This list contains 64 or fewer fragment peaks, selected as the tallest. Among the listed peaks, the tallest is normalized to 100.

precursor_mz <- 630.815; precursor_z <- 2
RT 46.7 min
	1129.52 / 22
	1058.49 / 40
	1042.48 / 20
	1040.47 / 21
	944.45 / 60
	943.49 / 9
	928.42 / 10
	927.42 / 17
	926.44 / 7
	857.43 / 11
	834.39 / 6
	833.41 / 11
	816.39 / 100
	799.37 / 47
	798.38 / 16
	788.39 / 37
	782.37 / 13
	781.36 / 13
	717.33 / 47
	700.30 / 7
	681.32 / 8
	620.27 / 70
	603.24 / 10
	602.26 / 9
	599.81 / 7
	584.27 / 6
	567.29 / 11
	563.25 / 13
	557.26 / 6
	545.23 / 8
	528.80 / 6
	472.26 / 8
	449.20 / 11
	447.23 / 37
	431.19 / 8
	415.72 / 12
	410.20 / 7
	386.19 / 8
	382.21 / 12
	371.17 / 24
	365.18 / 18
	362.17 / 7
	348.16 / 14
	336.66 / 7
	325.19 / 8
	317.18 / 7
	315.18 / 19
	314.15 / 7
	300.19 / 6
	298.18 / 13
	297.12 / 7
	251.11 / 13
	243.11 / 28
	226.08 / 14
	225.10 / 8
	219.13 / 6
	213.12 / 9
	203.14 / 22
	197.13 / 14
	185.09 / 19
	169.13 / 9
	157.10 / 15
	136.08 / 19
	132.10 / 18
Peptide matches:
- SPYTNGPVQNAL - firm
Formula: C55H85N15O19
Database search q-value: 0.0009
Protein match: Protein transport protein Sec24A (SEC24A, O95486)
Location: 28-39
Measured neutral mass: 1259.615 Da
Residues whose order the peaks leave open: S1-P2, P7-V8
Marked peaks:
	1129.52 / 22 "b11"
	1058.49 / 40 "b10"
	1042.48 / 20 "?"
	1040.47 / 21 "b10-H2O"
	944.45 / 60 "b9"
	943.49 / 9 "?"
	928.42 / 10 "?"
	927.42 / 17 "b9-NH3"
	926.44 / 7 "b9-H2O"
	857.43 / 11 "?"
	834.39 / 6 "?"
	833.41 / 11 "?"
	816.39 / 100 "b8"
	799.37 / 47 "b8-NH3"
	798.38 / 16 "b8-H2O"
	788.39 / 37 "a8"
	782.37 / 13 "?"
	781.36 / 13 "?"
	717.33 / 47 "?"
	700.30 / 7 "b7-NH3"
	681.32 / 8 "?"
	620.27 / 70 "b6"
	603.24 / 10 "b6-NH3"
	602.26 / 9 "b6-H2O"
	599.81 / 7 "?"
	584.27 / 6 "?"
	567.29 / 11 "?"
	563.25 / 13 "b5"
	557.26 / 6 "?"
	545.23 / 8 "b5-H2O"
	528.80 / 6 "?"
	472.26 / 8 "?"
	449.20 / 11 "b4"
	447.23 / 37 "?"
	431.19 / 8 "b4-H2O"
	415.72 / 12 "?"
	410.20 / 7 "?"
	386.19 / 8 "?"
	382.21 / 12 "int GPVQ"
	371.17 / 24 "?"
	365.18 / 18 "?"
	362.17 / 7 "int PYT"
	348.16 / 14 "b3"
	336.66 / 7 "?"
	325.19 / 8 "int PVQ"
	317.18 / 7 "y3"
	315.18 / 19 "?"
	314.15 / 7 "int QNA"
	300.19 / 6 "?"
	298.18 / 13 "?"
	297.12 / 7 "?"
	251.11 / 13 "?"
	243.11 / 28 "int QN"
	226.08 / 14 "?"
	225.10 / 8 "?"
	219.13 / 6 "?"
	213.12 / 9 "?"
	203.14 / 22 "y2"
	197.13 / 14 "int PV"
	185.09 / 19 "b2"
	169.13 / 9 "int PV-CO"
	157.10 / 15 "a2"
	136.08 / 19 "immonium Y"
	132.10 / 18 "y1"

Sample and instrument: The analysed material came from Homo sapiens. Cryomilled cell lysis, HLA-I immunoaffinity purification with W6/32, acid elution, RP-HPLC fractionation pooled into 9 pools, iRT peptides spiked; DDA LC-MS/MS on Q Exactive Plus. Sample details: strain: C1R.B*07:02; material: B-lymphoblastoid cells; genotype: transfected with HLA-B*07:02; treatment: uninfected; extract: HLA class I peptides immunopurified with W6/32 antibody; fraction: pool 4. No enzymatic digestion preceded the measurement of these peptides.